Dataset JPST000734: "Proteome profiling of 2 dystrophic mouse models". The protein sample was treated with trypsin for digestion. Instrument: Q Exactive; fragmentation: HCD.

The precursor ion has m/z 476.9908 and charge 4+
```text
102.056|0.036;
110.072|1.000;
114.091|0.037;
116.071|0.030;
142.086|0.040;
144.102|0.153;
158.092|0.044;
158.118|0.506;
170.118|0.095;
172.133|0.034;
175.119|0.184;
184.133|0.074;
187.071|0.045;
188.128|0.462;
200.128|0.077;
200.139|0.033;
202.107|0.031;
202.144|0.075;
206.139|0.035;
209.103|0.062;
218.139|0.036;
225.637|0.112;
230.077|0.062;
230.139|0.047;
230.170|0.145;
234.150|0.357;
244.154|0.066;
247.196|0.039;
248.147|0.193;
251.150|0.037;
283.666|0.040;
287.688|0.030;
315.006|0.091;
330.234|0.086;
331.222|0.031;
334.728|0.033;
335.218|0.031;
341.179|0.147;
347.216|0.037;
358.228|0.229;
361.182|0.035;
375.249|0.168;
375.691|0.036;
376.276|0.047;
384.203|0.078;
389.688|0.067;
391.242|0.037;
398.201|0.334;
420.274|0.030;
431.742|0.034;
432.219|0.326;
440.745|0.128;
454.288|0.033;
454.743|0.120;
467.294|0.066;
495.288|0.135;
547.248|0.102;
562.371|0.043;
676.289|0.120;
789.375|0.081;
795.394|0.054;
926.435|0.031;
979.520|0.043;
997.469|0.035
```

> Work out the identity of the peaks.
  175.119 y_1
  361.182 y_3
  432.219 y_4
  547.248 y_5
  676.289 y_6
  789.375 y_7
  926.435 y_8
  997.469 y_9
  358.228 b_1
  495.288 b_2
  248.147 b_2^2+
  283.666 b_3^2+
  341.179 b_4^2+
  795.394 b_5
  398.201 b_5^2+
  454.743 b_6^2+
  979.520 b_7
  158.092 y_1-17
  389.688 b_5-17^2+
  330.234 a_1
  467.294 a_2
  187.071 AD internal
  209.103 HA internal
  230.077 DN internal
  251.150 HL internal
  102.056 immonium E
  110.072 immonium H
  230.170 tag ion

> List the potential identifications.
1. (+229.16)-QHADNIAHLEDAGER	secure